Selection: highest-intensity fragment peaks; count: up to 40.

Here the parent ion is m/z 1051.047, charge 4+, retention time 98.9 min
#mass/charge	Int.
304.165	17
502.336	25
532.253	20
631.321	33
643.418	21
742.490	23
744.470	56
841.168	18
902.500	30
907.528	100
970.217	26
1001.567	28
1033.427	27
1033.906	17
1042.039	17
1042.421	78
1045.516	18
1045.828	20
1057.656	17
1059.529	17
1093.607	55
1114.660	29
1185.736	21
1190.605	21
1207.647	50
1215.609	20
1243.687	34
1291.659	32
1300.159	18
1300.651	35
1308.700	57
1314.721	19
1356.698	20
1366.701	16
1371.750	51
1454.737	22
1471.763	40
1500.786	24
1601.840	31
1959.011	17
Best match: (cam)-VFNNVLLQQTQHLDSHGEPTITSLYTNWYLETLLR [30%]; else none of these [70%]
Observed mass: 4200.159 Da
Assigned peaks: b2+ 304.165, y4+ 502.336, b4+ 532.253, b5+ 631.321, y6+ 744.470, y7+ 907.528, b18++ 1059.529, y8+ 1093.607, y9+ 1207.647, b23-H2O++ 1300.159, b23-NH3++ 1300.651, y10+ 1308.700, b24-H2O++ 1356.698, y11-NH3+ 1454.737, y11+ 1471.763

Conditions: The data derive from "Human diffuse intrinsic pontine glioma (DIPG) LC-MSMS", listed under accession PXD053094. Species: Homo sapiens. Sample conditions: material: anti-Flag immunoprecipitate from whole-cell lysate; extract: Flag affinity pull-down, SDS-PAGE gel bands. Digestion of the proteins employed trypsin. MS/MS on Q Exactive HF, fragmentation by HCD.